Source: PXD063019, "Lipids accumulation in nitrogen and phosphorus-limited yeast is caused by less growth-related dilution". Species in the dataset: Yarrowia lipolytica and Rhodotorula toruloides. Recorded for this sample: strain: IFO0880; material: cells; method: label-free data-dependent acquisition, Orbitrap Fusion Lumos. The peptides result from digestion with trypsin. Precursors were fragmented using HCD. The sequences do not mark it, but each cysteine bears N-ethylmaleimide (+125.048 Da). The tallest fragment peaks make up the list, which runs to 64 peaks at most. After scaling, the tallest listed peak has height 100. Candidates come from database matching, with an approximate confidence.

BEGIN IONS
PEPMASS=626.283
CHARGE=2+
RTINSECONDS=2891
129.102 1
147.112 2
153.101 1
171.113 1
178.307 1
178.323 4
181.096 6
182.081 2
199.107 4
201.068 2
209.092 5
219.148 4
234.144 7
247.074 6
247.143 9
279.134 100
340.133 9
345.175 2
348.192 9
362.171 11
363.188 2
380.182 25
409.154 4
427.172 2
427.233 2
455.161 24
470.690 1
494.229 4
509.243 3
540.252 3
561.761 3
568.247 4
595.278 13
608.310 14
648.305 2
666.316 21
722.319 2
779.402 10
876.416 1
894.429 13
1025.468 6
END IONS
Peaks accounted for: y1-H2O 129.102 | y1 147.112 | a2 199.107 | b2-H2O 209.092 | y2 234.144 | b3-H2O 340.133 | y3-H2O 345.175 | y3 363.188 | b4-H2O 455.161 | y4 494.229 | y10²⁺ 561.761 | b5-H2O 568.247 | y5 595.278 | y6-H2O 648.305 | y6 666.316 | y7 779.402 | y8-H2O 876.416 | y8 894.429 | y9 1025.468
Candidates: {"EPMDLATMESK": "99%"}
Mods: none
Matched intensity: 39%
Precursor neutral mass: 1250.551 Da
Residues the ladder does not order: none